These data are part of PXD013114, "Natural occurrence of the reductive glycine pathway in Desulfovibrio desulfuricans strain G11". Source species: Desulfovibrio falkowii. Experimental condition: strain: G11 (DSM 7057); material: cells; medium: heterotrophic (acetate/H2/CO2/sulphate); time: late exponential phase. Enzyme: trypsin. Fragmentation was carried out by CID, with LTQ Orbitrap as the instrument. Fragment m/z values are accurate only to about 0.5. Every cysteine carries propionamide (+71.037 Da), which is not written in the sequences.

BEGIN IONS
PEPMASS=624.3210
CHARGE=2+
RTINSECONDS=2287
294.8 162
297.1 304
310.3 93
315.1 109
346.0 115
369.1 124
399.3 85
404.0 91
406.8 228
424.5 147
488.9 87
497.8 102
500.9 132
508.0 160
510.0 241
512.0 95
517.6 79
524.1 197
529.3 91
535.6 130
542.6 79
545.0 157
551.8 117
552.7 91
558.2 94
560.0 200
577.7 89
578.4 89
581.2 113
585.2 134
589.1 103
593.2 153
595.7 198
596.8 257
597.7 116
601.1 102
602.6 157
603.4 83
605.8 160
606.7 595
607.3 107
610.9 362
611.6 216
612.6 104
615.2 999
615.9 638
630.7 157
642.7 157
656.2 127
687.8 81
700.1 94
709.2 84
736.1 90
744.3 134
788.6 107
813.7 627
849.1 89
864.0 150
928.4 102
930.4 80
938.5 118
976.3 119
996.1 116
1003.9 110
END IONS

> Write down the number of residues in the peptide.
A total of 11 residues.

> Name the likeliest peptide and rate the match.
* EAAYTTVISHR (99%)

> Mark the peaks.
399.3 y3+, 611.6 y5+, 612.6 y5+ isotope, 615.2 prec-H2O++, 813.7 y7+

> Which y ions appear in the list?
y3, y5 and y7.

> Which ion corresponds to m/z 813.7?
Assignment for m/z 813.7: y7+, i.e. the last 7 residues (TTVISHR), charge 1+.

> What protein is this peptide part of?
Enolase (eno, A0ABQ0ECT5), residues 356 to 366.